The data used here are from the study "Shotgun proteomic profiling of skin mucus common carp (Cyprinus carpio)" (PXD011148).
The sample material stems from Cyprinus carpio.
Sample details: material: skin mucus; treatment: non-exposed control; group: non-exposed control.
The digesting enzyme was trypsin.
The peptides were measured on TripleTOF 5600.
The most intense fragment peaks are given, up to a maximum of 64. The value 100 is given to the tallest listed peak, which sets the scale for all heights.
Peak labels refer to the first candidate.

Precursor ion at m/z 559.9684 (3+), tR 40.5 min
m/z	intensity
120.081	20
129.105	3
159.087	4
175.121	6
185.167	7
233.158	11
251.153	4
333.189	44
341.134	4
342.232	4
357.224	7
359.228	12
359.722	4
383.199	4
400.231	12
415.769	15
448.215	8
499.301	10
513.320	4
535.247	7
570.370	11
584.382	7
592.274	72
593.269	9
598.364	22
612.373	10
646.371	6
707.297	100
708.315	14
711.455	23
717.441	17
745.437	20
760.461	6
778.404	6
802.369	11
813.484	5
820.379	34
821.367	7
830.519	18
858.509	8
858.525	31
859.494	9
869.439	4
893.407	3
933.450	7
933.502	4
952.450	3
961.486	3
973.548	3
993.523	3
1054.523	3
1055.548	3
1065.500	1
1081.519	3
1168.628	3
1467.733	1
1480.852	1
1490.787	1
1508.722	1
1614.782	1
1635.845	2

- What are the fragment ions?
  175.12: y1
333.19: y3
448.22: y4
535.25: y5
592.27: y6
707.30: y7
820.38: y8
400.23: b3
499.30: b4
598.36: b5
745.44: b6
858.53: b7
802.37: y8-H2O
383.20: b3-NH3
570.37: a5
717.44: a6
120.08: imm. F

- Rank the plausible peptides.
  KRDVVFLLDGSDGTR
Assignment confidence: 99%

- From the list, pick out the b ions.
  b3, b4, b5, b6 and b7.